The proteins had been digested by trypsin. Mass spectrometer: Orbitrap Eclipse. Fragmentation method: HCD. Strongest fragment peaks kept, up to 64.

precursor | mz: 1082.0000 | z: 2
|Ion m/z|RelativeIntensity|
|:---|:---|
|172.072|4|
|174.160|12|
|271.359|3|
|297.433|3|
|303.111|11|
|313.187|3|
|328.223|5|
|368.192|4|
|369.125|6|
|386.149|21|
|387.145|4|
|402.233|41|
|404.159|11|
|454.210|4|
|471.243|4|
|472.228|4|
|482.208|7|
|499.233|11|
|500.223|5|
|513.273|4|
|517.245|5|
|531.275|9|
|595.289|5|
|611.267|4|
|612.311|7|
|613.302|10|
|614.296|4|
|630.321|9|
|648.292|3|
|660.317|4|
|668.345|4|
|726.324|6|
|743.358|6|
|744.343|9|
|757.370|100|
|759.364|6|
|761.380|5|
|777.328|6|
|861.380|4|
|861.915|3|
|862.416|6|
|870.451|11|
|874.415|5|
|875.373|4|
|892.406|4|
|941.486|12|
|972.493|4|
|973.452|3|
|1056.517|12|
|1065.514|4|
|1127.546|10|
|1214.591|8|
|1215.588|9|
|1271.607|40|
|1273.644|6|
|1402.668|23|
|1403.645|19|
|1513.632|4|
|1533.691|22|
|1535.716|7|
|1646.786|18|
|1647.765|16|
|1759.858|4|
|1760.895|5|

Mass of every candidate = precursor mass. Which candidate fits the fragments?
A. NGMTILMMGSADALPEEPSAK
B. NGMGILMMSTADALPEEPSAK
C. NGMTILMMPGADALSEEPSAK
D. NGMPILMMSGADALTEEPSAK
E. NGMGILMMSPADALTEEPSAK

A = NGMTILMMGSADALPEEPSAK. Count the b and y ions that match: 20 for A, 10 for B, 15 for C, 8 for D and 7 for E.

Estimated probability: 99%
Ions assigned:
b2	172.072
b3	303.111
internal TIL	328.223
b4-18	386.149
y4	402.233
b4	404.159
b5-18	499.233
b5-17	500.223
y5-18	513.273
b5	517.245
y5	531.275
internal PEEPSA	611.267
b6-18	612.311
b6-17	613.302
b6	630.321
y6	660.317
b7-18	743.358
b7-17	744.343
y7	757.370
y8	870.451
b8-17	875.373
b8	892.406
y9	941.486
y10	1056.517
y11	1127.546
y12	1214.591
y12+i	1215.588
y13	1271.607
y14	1402.668
y15	1533.691
y16	1646.786
y17	1759.858